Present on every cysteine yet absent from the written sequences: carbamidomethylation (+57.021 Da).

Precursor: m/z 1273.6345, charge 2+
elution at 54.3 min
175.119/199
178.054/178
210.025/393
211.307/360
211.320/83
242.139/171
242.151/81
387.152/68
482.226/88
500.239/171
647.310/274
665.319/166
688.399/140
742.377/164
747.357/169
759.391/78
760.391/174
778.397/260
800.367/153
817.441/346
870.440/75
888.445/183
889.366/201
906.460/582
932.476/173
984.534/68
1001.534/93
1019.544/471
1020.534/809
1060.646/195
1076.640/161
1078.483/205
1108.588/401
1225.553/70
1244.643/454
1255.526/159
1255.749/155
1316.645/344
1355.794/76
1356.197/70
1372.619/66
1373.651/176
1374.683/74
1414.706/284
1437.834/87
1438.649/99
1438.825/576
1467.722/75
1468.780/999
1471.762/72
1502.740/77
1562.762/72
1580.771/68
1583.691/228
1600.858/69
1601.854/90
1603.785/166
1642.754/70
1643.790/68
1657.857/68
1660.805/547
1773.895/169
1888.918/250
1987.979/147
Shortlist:
- LSVCVVDIGTEEPSTIVCGAANVR (0.90)
Modified residues: only the fixed ones | Formula: C106H180N30O38S2 | Intensity explained: 17% | Bonds covered: 9 of 23 | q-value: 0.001 | Protein's organism: Synechocystis sp. | Order not fixed by the main ion series: L1-V5, P13-V17, C18-V23
Peak identities:
y_16	1660.81
y_12	1244.64
y_18	1888.92
y_1	175.12
y_17	1773.90
y_7	747.36
y_15	1603.79
y_19	1987.98
y_14	1502.74
y_16-NH3	1643.79

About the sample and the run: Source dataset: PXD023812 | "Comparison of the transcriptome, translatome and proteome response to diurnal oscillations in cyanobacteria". The sample was taken from Synechocystis sp. PCC 6803 substr. GT-I. Conditions of this sample: strain: PCC 6803 substrain GT-I; material: cells; medium: BG-11; setting: turbidostat photobioreactor, artificial day-night light regime, 7% CO2. The proteins had been digested by trypsin. Instrument and fragmentation method: Q Exactive HF, HCD.